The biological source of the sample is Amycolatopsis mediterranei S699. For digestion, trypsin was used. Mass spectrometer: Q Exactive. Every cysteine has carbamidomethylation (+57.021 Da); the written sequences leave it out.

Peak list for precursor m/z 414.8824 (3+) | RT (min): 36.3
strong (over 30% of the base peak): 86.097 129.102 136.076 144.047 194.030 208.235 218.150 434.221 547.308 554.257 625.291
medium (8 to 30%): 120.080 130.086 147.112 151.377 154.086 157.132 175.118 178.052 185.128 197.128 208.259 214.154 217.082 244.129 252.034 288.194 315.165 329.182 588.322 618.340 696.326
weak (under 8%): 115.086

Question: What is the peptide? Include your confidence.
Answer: KDFYAALSEAK (confident)

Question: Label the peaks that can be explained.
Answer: 86.097 -> immonium L/I, 434.221 -> y_4, 218.150 -> y_2, 547.308 -> y_5, 136.076 -> immonium Y, 129.102 -> y_1-H2O, 554.257 -> b_4, 625.291 -> b_5, 696.326 -> b_6, 618.340 -> y_6, 120.080 -> immonium F, 147.112 -> y_1, 157.132 -> internal AL-CO, 329.182 -> y_3-H2O, 244.129 -> b_2, 130.086 -> y_1-NH3, 217.082 -> internal SE, 185.128 -> internal AL

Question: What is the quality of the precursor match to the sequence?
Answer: m/z (calc) = 414.8837; error = -3.1 ppm.

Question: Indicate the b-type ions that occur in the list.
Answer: b2, b4, b5 and b6.